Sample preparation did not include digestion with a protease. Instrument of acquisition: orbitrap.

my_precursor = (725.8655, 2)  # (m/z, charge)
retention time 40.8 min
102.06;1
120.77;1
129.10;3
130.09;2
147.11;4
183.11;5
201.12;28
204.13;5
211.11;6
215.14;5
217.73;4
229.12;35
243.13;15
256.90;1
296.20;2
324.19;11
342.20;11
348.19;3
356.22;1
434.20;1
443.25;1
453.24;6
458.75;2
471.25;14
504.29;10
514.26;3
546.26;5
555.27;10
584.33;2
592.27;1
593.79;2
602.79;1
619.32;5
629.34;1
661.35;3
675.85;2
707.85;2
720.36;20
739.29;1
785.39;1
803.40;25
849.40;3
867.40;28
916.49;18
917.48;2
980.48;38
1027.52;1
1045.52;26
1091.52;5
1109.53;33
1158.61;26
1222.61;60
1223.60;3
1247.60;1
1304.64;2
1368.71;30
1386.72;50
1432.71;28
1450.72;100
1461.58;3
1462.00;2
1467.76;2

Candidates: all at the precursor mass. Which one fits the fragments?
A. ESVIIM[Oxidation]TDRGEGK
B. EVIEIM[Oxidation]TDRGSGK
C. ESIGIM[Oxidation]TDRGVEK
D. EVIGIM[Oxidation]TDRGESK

Chosen: B (EVIEIM[Oxidation]TDRGSGK).

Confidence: 0.99
Fragment annotation: precursor (1450.72); y11 (1222.61); y9 (980.48); b2 (229.12); y10 (1109.53); y8 (867.40); a2 (201.12); y11-CH4SO (1158.61); y10-CH4SO (1045.52); y8-CH4SO (803.40); y7 (720.36); y9-CH4SO (916.49); int. IE (243.13); b4 (471.25); b3 (342.20); b3-H2O (324.19); y10^2 (555.27); y5 (504.29); b4-H2O (453.24); b2-H2O (211.11); int. IE-CO (215.14); y2 (204.13); y10-H2O^2 (546.26); y6 (619.32); y10-H2O (1091.52); y1 (147.11); y1-H2O (129.10); y8-H2O (849.40); y4 (348.19); y12^2 (661.35); y12-NH3 (1304.64); b5 (584.33); y1-NH3 (130.09); b11 (1247.60); a1 (102.06); y12-CH4SO^2 (629.34); int. IEI (356.22); y8^2 (434.20); a4 (443.25)